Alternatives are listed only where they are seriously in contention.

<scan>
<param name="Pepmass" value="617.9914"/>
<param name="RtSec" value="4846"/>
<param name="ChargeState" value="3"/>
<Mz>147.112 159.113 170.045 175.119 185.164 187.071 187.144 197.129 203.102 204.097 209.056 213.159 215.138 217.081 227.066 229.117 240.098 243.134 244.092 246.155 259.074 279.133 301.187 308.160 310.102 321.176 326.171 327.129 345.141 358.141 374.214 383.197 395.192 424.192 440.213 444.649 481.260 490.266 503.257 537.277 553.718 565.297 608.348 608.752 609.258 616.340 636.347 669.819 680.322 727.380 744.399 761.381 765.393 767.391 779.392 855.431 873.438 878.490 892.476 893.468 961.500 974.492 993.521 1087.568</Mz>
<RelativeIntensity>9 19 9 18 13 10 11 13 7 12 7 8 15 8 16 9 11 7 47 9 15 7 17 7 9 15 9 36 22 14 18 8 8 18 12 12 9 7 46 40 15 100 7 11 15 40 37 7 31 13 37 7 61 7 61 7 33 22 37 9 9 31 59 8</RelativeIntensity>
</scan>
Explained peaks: 175.119 y1, 246.155 y2, 374.214 y3, 383.197 b7++, 424.192 b4, 481.260 b9-H2O++, 490.266 b9++, 503.257 y4, 537.277 b5, 608.348 a6, 616.340 y5, 636.347 b6, 727.380 y6-NH3, 744.399 y6, 765.393 b7, 855.431 y7-H2O, 873.438 y7, 961.500 b9-H2O, 974.492 y8, 1087.568 y9
Proposed sequence: HSQALVELTEQLEQAR, probability 99%
Bond coverage: 12 of 15 | Protein's organism: Rattus norvegicus | Neutral mass: 1850.952 Da | Order not shown by the fragments: H1-A4

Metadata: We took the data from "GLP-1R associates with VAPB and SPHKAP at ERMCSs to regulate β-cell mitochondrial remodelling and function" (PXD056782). The origin of the sample is Rattus norvegicus. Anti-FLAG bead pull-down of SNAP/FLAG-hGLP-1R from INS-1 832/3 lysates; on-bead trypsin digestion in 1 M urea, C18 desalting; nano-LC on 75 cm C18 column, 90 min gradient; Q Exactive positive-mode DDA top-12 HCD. Sample details: material: beta cell line (insulinoma cells); extract: anti-FLAG co-immunoprecipitate, on-bead tryptic digest. Proteolysis: trypsin. Acquired on Q Exactive with HCD.